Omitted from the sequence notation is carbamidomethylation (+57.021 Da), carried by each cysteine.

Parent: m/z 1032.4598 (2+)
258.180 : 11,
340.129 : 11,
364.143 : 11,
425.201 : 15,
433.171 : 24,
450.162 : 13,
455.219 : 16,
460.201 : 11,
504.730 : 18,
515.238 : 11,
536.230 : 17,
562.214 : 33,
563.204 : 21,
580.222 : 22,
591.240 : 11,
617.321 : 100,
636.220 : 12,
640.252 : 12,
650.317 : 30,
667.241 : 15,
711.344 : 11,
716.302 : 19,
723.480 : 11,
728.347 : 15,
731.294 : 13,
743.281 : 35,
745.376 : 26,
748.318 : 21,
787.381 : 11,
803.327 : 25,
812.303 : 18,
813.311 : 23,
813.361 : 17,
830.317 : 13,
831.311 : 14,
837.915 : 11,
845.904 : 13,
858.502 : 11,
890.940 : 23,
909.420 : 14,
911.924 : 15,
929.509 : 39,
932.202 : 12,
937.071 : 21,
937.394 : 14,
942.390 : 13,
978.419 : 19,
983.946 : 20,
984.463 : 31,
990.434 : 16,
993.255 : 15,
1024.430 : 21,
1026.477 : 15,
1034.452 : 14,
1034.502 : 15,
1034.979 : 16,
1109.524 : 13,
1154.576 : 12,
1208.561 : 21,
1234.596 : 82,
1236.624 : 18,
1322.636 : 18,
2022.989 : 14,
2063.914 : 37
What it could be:
#1 YSEAEYSPPDYIIEMEK	0.90
Modified residues: none; Formula: C93H134N18O33S; Calculated mass: 2062.9081 Da; Share of listed intensity explained: 26%; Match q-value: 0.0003; Protein: Nuclear pore membrane glycoprotein 210-like (Nup210l, Q9D2F7); Species: Mus musculus; Precursor neutral mass: 2062.905 Da; Residues the ladder does not order: Y1-E5, D10-I13, E14-K17
Ion assignments:
* 536.230 = y4
* 1234.596 = y10
* 580.222 = b5
* 743.281 = b6
* 830.317 = b7
* 1024.430 = b9
* 745.376 = y6-NH3
* 433.171 = b4-H2O
* 562.214 = b5-H2O
* 812.303 = b7-H2O
* 2063.914 = parent

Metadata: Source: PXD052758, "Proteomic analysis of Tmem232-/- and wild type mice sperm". The sample was taken from Mus musculus. Recorded for this sample: material: sperm from caudal epididymis; time: 8 weeks old; multiplexed genotypes: Tmem232 knockout and wild type. The sample was digested using trypsin. Instrument: timsTOF Pro. Fragment m/z values are singly charged equivalents where a charge could be assigned, and as recorded otherwise.